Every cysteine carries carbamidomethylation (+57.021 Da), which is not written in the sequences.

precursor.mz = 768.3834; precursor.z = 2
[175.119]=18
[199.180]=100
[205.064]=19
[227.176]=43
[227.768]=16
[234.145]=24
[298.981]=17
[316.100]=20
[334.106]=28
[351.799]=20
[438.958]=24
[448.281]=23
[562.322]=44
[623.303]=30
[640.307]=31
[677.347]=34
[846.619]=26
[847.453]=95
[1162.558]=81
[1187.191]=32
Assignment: IIM(ox)GEEGIDGGTISK (0.99)
Calculated mass: 1534.7549 Da; Matched intensity: 68%; Backbone bonds with an ion: 7 of 14; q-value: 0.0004; From protein: Glycosyl transferase family 1 (B9G79_11685, A0A1Z3N9N1); Location: 46-60; Species: Bdellovibrio bacteriovorus
Labelled peaks:
234.145: y2
448.281: y4
562.322: y6
677.347: y7
847.453: y9
1162.558: y12
227.176: b2
199.180: a2
205.064: int M(ox)G
334.106: int M(ox)GE

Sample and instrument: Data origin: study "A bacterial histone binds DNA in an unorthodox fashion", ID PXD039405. Experimental condition: organism: Bdellovibrio bacteriovorus; material: cells; extract: whole cell extract; method: Q Exactive, HCD, 120 min gradient. Enzyme: trypsin. The fragmentation method was HCD.